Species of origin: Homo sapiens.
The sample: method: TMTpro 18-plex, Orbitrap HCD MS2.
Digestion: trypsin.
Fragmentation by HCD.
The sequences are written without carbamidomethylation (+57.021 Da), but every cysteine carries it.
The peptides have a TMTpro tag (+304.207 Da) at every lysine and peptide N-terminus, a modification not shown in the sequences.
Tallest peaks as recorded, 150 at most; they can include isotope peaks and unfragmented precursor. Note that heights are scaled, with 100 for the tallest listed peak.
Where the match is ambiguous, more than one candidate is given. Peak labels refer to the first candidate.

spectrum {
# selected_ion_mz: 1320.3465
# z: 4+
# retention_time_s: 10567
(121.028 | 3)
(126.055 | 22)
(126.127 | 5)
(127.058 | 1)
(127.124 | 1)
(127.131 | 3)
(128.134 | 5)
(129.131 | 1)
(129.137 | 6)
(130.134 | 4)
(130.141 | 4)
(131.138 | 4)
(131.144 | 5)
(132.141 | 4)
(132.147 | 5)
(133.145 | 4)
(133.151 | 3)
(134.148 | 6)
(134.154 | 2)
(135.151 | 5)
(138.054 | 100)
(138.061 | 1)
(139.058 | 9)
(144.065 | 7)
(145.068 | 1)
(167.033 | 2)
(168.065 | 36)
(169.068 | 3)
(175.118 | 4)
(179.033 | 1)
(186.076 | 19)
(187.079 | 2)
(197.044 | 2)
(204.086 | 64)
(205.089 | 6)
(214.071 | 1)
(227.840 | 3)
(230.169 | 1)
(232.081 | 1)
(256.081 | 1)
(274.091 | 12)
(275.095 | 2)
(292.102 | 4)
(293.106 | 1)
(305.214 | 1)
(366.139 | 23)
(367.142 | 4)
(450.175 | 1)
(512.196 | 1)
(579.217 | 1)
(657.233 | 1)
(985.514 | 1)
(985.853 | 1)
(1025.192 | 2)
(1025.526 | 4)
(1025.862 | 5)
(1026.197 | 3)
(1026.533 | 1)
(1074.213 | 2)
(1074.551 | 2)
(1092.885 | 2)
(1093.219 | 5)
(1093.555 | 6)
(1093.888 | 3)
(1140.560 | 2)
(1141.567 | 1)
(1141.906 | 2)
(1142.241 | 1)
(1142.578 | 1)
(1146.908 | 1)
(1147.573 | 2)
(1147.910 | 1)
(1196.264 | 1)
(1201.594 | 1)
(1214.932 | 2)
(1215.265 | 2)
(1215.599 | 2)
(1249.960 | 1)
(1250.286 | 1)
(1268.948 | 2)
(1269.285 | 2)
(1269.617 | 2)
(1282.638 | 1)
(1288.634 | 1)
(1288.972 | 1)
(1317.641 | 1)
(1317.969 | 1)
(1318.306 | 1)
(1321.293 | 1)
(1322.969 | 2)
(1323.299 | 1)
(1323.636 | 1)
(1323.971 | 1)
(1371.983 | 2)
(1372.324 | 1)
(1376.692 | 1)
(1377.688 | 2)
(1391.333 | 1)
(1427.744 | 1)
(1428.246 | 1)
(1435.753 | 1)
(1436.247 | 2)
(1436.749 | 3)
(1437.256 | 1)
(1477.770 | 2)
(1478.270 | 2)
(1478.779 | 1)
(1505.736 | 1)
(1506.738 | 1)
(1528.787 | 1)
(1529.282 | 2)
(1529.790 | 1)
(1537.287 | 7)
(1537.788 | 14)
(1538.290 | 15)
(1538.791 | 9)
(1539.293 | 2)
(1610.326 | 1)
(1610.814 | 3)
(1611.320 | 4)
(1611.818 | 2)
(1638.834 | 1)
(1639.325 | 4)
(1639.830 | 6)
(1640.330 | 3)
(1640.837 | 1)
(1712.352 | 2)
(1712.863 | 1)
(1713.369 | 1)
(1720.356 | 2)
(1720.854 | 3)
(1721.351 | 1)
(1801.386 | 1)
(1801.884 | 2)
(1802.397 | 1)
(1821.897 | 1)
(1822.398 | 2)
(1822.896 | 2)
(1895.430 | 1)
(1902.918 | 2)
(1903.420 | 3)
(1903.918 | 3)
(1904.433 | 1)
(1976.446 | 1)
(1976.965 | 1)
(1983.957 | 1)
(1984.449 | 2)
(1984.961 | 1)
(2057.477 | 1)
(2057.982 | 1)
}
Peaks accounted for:
mz,ion
175.118,y1 +R
579.217,y4 +ECD
1140.560,y6 +KE
1376.692,y8 +HV
1505.736,y9 +E
1477.770,b11-17
138.054,oxonium HexNAc fragment
144.065,oxonium HexNAc fragment
168.065,oxonium HexNAc-2H2O
186.076,oxonium HexNAc-H2O
204.086,oxonium HexNAc
274.091,oxonium NeuAc-H2O
292.102,oxonium NeuAc
366.139,oxonium HexHexNAc
1025.192,Y1^3
1092.885,Y2^3
1146.908,Y3^3
1435.753,Y0^2
1537.287,Y1^2
1638.834,Y2^2
305.214,tag ion
126.127,reporter ion
127.124,reporter ion
127.131,reporter ion
128.134,reporter ion
129.131,reporter ion
129.137,reporter ion
130.134,reporter ion
130.141,reporter ion
131.138,reporter ion
131.144,reporter ion
132.141,reporter ion
132.147,reporter ion
133.145,reporter ion
133.151,reporter ion
134.148,reporter ion
134.154,reporter ion
135.151,reporter ion
139.058,oxonium HexNAc fragment M+1
145.068,oxonium HexNAc fragment M+1
169.068,oxonium HexNAc-2H2O M+1
187.079,oxonium HexNAc-H2O M+1
205.089,oxonium HexNAc M+1
275.095,oxonium NeuAc-H2O M+1
293.106,oxonium NeuAc M+1
367.142,oxonium HexHexNAc M+1
1025.526,Y1^3 M+1
1025.862,Y1^3 M+2
1026.197,Y1^3 M+3
1093.219,Y2^3 M+1
1093.555,Y2^3 M+2
1093.888,Y2^3 M+3
1141.567,y6 M+1
1142.578,y6 M+2
1377.688,y8 M+1
1436.247,Y0^2 M+1
1436.749,Y0^2 M+2
1437.256,Y0^2 M+3
1478.779,b11-17 M+1
1506.738,y9 M+1
1537.788,Y1^2 M+1
1538.290,Y1^2 M+2
1538.791,Y1^2 M+3
1639.325,Y2^2 M+1
1639.830,Y2^2 M+2
1640.330,Y2^2 M+3
Putative IDs:
  TNSTFVQALVEHVKEECDR with an N-glycan of about 2408 Da, composition not settled (90%)